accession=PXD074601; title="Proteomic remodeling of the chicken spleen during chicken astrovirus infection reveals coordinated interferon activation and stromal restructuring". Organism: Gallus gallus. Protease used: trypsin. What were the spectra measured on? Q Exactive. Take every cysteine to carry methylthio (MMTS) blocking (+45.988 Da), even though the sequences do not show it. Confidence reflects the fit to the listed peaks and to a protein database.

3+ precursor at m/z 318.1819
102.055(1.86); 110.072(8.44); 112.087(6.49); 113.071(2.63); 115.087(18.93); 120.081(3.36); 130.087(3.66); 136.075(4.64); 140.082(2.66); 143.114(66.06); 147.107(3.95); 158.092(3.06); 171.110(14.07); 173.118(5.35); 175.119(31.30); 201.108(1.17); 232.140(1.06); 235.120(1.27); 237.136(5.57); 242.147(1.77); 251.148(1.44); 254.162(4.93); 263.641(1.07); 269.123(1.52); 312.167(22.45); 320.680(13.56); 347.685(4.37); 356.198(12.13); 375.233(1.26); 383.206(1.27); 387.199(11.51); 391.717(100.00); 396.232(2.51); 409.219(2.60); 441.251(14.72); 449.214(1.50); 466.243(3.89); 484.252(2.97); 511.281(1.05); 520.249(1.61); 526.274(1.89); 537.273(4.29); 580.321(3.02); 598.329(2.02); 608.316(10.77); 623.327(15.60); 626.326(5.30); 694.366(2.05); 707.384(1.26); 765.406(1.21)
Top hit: AVAAPRPDR (confident, 99%)
Modifications: none; Elemental formula: C40H69N15O12; Mass error: -1.2 ppm; Matched intensity: 58%; Bonds covered: 6 of 8; Neutral mass: 951.524 Da; Order taken from the database: P5-R6, P7-D8
Marked peaks: 175.119: y1 | 387.199: y3 | 320.680: y5++ | 356.198: y6++ | 391.717: y7++ | 441.251: y8++ | 242.147: b3 | 158.092: y1-NH3 | 526.274: y4-NH3 | 263.641: y4-NH3++ | 623.327: y5-NH3 | 312.167: y5-NH3++ | 694.366: y6-NH3 | 347.685: y6-NH3++ | 765.406: y7-NH3 | 383.206: y7-NH3++ | 254.162: internal-PR | 396.232: internal-AAPR | 466.243: internal-PRPD | 112.087: immonium R-NH3